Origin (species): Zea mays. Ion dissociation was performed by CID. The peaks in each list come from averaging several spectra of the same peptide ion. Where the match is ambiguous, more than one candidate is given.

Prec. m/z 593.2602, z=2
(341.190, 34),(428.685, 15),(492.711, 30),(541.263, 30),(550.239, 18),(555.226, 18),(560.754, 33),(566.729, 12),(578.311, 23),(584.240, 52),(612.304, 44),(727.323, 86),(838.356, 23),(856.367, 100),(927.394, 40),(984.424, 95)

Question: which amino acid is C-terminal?
That is lysine (K).

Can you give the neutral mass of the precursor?
1184.506 Da, where the mass equals 2 times (m/z − 1.00728).

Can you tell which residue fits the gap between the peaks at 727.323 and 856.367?
That is a gap of 129.044, so it matches glutamate (E) (residue mass 129.043).

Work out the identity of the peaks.
y8	856.367
y10	984.424
y7	727.323
precursor-H2O++	584.240
y6	612.304
y9	927.394
y3	341.190
y10++	492.711
y5	541.263
y8-H2O	838.356
y8++	428.685

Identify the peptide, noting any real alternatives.
SNGAEDAAEHGK (99%)

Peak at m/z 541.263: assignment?
m/z 541.263: y5, the last 5 residues (AEHGK), charge 1+.

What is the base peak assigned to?
Identity of m/z 856.367: y8 - the last 8 residues (EDAAEHGK), charge 1+.